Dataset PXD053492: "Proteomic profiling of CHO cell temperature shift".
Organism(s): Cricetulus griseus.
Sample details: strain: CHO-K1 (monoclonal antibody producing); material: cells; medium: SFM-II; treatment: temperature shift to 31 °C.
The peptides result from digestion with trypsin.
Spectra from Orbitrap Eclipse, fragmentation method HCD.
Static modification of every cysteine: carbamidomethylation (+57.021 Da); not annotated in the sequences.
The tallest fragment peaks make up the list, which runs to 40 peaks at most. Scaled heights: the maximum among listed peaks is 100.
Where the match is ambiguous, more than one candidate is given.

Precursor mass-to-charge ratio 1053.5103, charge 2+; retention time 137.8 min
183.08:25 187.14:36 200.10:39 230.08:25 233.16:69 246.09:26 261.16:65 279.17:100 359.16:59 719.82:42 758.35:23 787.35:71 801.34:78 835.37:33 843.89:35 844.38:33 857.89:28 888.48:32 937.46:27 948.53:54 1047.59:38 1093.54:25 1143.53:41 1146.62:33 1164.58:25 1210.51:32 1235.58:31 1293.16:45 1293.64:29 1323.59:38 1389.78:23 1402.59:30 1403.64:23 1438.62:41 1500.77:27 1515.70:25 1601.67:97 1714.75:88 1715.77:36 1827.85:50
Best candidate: AQSDGIWGEHEIDYILFL (0.90)
Elemental formula: C98H140N22O30 | Monoisotopic mass: 2105.0106 Da | Share of listed intensity explained: 45% | Cleavages seen: 8 of 17 | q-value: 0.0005 | Source protein: Isopentenyl-diphosphate Delta-isomerase 1 (Idi1, G3GR90) | Protein positions: 196-213 | Taxon: Cricetulus griseus
Peak identities: [(183.08, "b_2-NH3"), (200.10, "b_2"), (261.16, "y_2-H2O"), (279.17, "y_2"), (719.82, "b_13 2+"), (758.35, "b_7"), (801.34, "b_14 2+"), (857.89, "b_15 2+"), (1210.51, "b_11"), (1323.59, "b_12"), (1438.62, "b_13"), (1601.67, "b_14"), (1714.75, "b_15"), (1827.85, "b_16")]